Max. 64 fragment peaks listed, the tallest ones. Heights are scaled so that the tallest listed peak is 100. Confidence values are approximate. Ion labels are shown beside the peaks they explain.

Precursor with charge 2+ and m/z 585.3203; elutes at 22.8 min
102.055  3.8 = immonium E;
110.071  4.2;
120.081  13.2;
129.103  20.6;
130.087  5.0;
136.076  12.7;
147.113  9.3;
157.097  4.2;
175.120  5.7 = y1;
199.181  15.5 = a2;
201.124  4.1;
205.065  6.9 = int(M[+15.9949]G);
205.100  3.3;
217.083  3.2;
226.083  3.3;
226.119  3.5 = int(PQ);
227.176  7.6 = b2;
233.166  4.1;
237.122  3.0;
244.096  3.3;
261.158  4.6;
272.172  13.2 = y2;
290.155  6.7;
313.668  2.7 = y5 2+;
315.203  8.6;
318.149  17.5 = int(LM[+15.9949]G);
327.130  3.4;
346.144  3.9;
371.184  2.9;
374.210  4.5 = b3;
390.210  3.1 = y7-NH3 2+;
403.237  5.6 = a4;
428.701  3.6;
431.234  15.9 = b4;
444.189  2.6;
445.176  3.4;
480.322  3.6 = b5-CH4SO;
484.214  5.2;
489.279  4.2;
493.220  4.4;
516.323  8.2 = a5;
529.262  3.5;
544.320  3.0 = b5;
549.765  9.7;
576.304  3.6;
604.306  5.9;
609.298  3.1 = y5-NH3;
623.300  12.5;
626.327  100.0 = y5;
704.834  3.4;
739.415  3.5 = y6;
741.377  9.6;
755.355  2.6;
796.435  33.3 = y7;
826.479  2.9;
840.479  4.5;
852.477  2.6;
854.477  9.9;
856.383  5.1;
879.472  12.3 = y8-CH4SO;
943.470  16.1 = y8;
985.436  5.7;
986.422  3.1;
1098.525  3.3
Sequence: LLM[+15.9949]GIPQEPR - weak, 50% / ILM[+15.9949]GLPQEPR - weak, 50%
Measured neutral mass: 1168.626 Da

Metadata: Species listed for the study: Nitratidesulfovibrio vulgaris str. Hildenborough and Methanococcus maripaludis S2. Recorded for this sample: treatment: monoculture; material: whole cells; medium: CCMA medium, anaerobic, 37 °C; time: stationary phase. The peptides result from digestion with trypsin. Note that the data were acquired on Orbitrap Exploris 480 with HCD fragmentation.